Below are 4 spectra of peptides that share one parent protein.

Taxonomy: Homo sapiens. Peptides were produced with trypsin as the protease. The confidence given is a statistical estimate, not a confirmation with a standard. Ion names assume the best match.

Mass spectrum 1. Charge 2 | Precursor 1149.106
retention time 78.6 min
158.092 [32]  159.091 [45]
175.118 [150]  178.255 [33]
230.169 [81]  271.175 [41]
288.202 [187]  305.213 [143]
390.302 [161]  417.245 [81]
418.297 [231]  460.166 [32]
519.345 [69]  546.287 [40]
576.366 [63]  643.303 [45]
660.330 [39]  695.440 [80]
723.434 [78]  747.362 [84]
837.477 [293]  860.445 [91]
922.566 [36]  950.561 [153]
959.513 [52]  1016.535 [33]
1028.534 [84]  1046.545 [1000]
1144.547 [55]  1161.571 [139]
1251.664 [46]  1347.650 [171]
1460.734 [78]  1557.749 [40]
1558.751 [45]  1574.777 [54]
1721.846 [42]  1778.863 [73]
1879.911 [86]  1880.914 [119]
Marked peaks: 175.118 = y1 | 288.202 = y2 | 417.245 = y3 | 546.287 = y4 | 660.330 = y5 | 747.362 = y6 | 860.445 = y7 | 959.513 = y8 | 1046.545 = y9 | 1161.571 = y10 | 1347.650 = y11 | 1460.734 = y12 | 1574.777 = y13 | 1721.846 = y14 | 1778.863 = y15 | 1879.911 = y16 | 418.297 = b1 | 519.345 = b2 | 576.366 = b3 | 723.434 = b4 | 837.477 = b5 | 950.561 = b6 | 1251.664 = b8 | 158.092 = y1-NH3 | 271.175 = y2-NH3 | 643.303 = y5-NH3 | 1028.534 = y9-H2O | 1144.547 = y10-NH3 | 1557.749 = y13-NH3 | 390.302 = a1 | 695.440 = a4 | 922.566 = a6 | 460.166 = internal SNEE | 159.091 = imm. W | 305.213 = whole tag | 1558.751 = y13-NH3 13C | 1880.914 = y16 13C
Hits:
- [TMTpro]-LTGFNIWDSVLSNEEIR (99%)

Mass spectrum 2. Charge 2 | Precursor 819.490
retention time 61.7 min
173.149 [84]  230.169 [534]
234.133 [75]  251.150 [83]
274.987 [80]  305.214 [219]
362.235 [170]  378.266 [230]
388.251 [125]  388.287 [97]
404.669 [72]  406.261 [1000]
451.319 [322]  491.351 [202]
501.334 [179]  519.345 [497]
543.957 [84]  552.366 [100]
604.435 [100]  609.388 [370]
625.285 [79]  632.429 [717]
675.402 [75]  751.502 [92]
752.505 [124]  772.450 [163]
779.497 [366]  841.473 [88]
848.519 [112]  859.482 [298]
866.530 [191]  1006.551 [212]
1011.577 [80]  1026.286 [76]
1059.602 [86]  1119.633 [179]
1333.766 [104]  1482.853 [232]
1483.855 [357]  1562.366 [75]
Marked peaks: 451.319 = y1 | 552.366 = y2 | 609.388 = y3 | 772.450 = y4 | 859.482 = y5 | 1006.551 = y6 | 1119.633 = y7 | 406.261 = b1 | 519.345 = b2 | 632.429 = b3 | 779.497 = b4 | 866.530 = b5 | 841.473 = y5-H2O | 501.334 = b2-H2O | 848.519 = b5-H2O | 1011.577 = b6-H2O | 378.266 = a1 | 491.351 = a2 | 604.435 = a3 | 751.502 = a4 | 305.214 = whole tag
Hits:
- [TMTpro]-TILFSYGTK[TMTpro] (99%)

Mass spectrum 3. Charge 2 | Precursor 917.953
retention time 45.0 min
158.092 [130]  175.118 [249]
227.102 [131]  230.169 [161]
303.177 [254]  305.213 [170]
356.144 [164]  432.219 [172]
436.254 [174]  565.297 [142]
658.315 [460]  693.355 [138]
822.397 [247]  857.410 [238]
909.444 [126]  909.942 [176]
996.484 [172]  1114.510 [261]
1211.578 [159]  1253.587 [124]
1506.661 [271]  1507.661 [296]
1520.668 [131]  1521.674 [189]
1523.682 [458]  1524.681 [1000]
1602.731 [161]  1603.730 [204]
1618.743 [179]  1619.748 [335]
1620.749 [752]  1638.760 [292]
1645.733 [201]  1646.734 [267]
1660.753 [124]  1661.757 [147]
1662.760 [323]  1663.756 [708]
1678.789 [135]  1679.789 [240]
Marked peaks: 175.118 = y1 | 303.177 = y3 | 432.219 = y4 | 658.315 = y6 | 436.254 = b1 | 565.297 = b2 | 693.355 = b4 | 822.397 = b5 | 158.092 = y1-NH3 | 996.484 = y9-NH3 | 1253.587 = y12-NH3 | 909.444 = parent-NH3(2+) | 356.144 = internal PEE | 305.213 = whole tag | 909.942 = parent-NH3(2+) 13C
Hits:
- [TMTpro]-MEGAEAQRPEEAGR (99%)

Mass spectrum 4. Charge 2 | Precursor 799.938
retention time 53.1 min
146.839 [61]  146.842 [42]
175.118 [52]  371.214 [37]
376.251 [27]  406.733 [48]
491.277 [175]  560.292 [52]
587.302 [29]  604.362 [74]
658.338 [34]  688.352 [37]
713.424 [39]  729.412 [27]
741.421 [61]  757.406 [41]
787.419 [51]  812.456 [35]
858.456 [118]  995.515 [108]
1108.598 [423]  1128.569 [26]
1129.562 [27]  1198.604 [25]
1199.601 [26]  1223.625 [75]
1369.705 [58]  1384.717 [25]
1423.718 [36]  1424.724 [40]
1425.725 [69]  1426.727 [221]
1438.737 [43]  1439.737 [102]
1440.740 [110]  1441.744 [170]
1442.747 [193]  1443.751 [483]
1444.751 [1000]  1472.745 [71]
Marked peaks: 175.118 = y1 | 560.292 = y5 | 688.352 = y6 | 787.419 = y7 | 858.456 = y8 | 995.515 = y9 | 1108.598 = y10 | 1223.625 = y11 | 376.251 = b1 | 491.277 = b2 | 604.362 = b3 | 741.421 = b4 | 812.456 = b5 | 713.424 = a4
Hits:
- [TMTpro]-ADLHAVQGWAAR (99%)

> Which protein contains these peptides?
Pentraxin-related protein PTX3 (PTX3, P26022).

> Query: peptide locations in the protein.
MEGAEAQRPEEAGR (134-147), ADLHAVQGWAAR (161-172), TILFSYGTK (222-230), LTGFNIWDSVLSNEEIR (333-349).

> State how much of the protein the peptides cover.
52 out of 381 residues (14%).